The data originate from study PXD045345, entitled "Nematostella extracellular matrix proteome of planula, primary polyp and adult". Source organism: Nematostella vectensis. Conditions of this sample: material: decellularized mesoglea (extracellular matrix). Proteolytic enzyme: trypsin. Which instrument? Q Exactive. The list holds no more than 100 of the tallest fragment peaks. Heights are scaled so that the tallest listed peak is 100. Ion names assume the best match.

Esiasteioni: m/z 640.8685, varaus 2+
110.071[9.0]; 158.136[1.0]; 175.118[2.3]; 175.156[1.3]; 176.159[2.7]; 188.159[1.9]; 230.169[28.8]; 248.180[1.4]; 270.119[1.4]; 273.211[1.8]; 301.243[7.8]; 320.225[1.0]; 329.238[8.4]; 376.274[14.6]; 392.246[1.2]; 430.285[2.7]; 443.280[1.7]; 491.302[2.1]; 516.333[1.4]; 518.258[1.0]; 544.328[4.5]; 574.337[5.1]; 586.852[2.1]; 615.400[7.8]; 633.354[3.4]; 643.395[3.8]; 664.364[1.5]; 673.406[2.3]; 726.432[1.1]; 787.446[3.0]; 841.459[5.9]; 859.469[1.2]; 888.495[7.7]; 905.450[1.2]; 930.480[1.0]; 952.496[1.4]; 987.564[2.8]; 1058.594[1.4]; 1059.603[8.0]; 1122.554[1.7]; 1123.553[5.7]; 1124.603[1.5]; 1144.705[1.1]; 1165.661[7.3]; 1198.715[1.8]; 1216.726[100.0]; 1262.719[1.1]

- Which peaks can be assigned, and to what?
  intact tag 230.169, a(1) 301.243, b(1) 329.238, y(1) 376.274, b(2) 430.285, y(2) 491.302, a(3) 516.333, b(3) 544.328, y(3)-CH4SO 574.337, a(4) 615.400, b(4) 643.395, y(4)-CH4SO 673.406, b(5)-CH4SO 726.432, y(5)-CH4SO 787.446, b(6)-CH4SO 841.459, y(6)-CH4SO 888.495, b(6) 905.450, y(6) 952.496

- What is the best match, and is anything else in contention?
  (tmt)-VTNVM(ox)DK(tmt)
Match confidence: high

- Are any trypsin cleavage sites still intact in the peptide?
  There are none.

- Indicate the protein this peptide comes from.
  Dolichyl-diphosphooligosaccharide--protein glycosyltransferase subunit 2 (NEMVEDRAFT_v1g245416, A7SI16), residues 291 to 297.

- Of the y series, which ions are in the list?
  y1, y2 and y6.

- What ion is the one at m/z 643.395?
  The ion b(4) gives the peak at m/z 643.395; it corresponds to the first 4 residues (VTNV), charge 1+.